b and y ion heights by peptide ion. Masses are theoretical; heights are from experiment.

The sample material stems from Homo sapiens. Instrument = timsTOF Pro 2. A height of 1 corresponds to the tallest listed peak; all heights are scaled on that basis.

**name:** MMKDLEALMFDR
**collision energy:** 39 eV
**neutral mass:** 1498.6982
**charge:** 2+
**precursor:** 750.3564
290.146 ... 0.58 "y2+"
391.183 ... 0.50 "b3+"
437.214 ... 0.41 "y3+"
506.210 ... 0.53 "b4+"
568.255 ... 0.38 "y4+"
619.294 ... 0.81 "b5+"
681.339 ... 0.73 "y5+"
748.337 ... 0.39 "b6+"
752.376 ... 1.00 "y6+"
819.374 ... 0.18 "b7+"
881.419 ... 0.81 "y7+"
932.458 ... 0.41 "b8+"
994.503 ... 0.30 "y8+"
1063.498 ... 0.29 "b9+"
1109.530 ... 0.59 "y9+"
1237.625 ... 0.54 "y10+"
1325.594 ... 0.22 "b11+"
1368.665 ... 0.30 "y11+"

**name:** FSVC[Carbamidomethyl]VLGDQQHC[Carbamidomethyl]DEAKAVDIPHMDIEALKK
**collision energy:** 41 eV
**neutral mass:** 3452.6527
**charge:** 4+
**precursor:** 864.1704
235.108 ... 0.85 "b2+"
334.176 ... 0.42 "b3+"
388.292 ... 0.36 "y3+"
459.329 ... 0.80 "y4+"
474.265 ... 0.44 "y8++"
494.207 ... 0.41 "b4+"
542.795 ... 1.00 "y9++"
588.372 ... 0.43 "y5+"
591.321 ... 0.80 "y10++"
593.275 ... 0.65 "b5+"
636.296 ... 0.24 "b11++"
647.863 ... 0.77 "y11++"
701.456 ... 0.52 "y6+"
705.376 ... 0.47 "y12++"
706.359 ... 0.30 "b6+"
763.381 ... 0.27 "b7+"
790.429 ... 0.54 "y14++"
816.483 ... 0.50 "y7+"
878.408 ... 0.69 "b8+"
889.995 ... 0.42 "y16++"
937.912 ... 0.52 "b16++"
947.523 ... 0.53 "y8+"
954.517 ... 0.49 "y17++"
973.430 ... 0.45 "b17++"
1080.478 ... 0.40 "b19++"
1084.582 ... 0.41 "y9+"
1092.045 ... 0.68 "y19++"
1134.525 ... 0.42 "b10+"
1137.020 ... 0.46 "b20++"
1160.575 ... 0.22 "y20++"
1181.635 ... 0.79 "y10+"
1224.604 ... 0.88 "y21++"
1271.584 ... 0.36 "b11+"
1288.633 ... 0.37 "y22++"
1294.719 ... 0.37 "y11+"
1508.814 ... 0.35 "y13+"

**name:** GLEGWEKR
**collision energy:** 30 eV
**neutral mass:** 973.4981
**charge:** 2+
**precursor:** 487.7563
300.155 ... 0.32 "b3+"
303.214 ... 0.25 "y2+"
357.177 ... 0.32 "b4+"
432.257 ... 0.31 "y3+"
543.256 ... 0.15 "b5+"
618.336 ... 0.34 "y4+"
675.357 ... 1.00 "y5+"
804.400 ... 0.49 "y6+"

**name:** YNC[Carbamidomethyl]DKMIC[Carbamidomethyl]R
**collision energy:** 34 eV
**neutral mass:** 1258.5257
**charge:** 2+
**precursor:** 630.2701
278.114 ... 0.42 "b2+"
335.150 ... 0.37 "y2+"
438.144 ... 0.70 "b3+"
448.234 ... 1.00 "y3+"
553.171 ... 0.18 "b4+"
579.274 ... 0.95 "y4+"
681.266 ... 0.35 "b5+"
707.369 ... 0.82 "y5+"
812.307 ... 0.28 "b6+"
822.396 ... 0.72 "y6+"
925.391 ... 0.60 "b7+"
982.427 ... 0.93 "y7+"
1085.421 ... 0.49 "b8+"
1096.470 ... 0.20 "y8+"

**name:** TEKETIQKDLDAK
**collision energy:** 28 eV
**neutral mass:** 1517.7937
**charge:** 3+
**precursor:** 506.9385
345.195 ... 1.00 "y6++"
359.193 ... 0.75 "b3+"
446.261 ... 0.34 "y4+"
488.235 ... 0.26 "b4+"
516.290 ... 0.72 "y9++"
537.277 ... 0.44 "b9++"
561.288 ... 0.42 "y5+"
589.283 ... 0.52 "b5+"
644.859 ... 0.74 "y11++"
651.333 ... 0.74 "b11++"
689.383 ... 0.61 "y6+"
702.367 ... 0.78 "b6+"
709.380 ... 0.64 "y12++"
817.441 ... 0.55 "y7+"
830.425 ... 0.46 "b7+"
930.525 ... 0.40 "y8+"
1031.573 ... 0.32 "y9+"

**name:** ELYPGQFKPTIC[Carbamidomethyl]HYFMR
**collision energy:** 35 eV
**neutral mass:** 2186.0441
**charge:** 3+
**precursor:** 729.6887
377.179 ... 0.37 "y5++"
406.197 ... 0.12 "b3+"
612.786 ... 0.28 "y9++"
676.834 ... 0.59 "y10++"
891.434 ... 1.00 "y14++"
913.381 ... 0.04 "y6+"
963.493 ... 0.73 "b8+"
972.966 ... 0.29 "y15++"
1127.512 ... 0.31 "y8+"
1224.565 ... 0.08 "y9+"
1274.678 ... 0.26 "b11+"
1684.809 ... 0.10 "y13+"

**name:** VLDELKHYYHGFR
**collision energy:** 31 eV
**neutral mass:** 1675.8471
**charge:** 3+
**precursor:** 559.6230
490.230 ... 0.11 "y7++"
516.268 ... 0.73 "y4+"
554.278 ... 0.88 "y8++"
610.820 ... 0.10 "y9++"
675.341 ... 1.00 "y10++"
679.331 ... 0.64 "y5+"
732.855 ... 0.63 "y11++"
789.397 ... 0.68 "y12++"
842.394 ... 0.57 "y6+"
979.453 ... 0.65 "y7+"
998.531 ... 0.66 "b8+"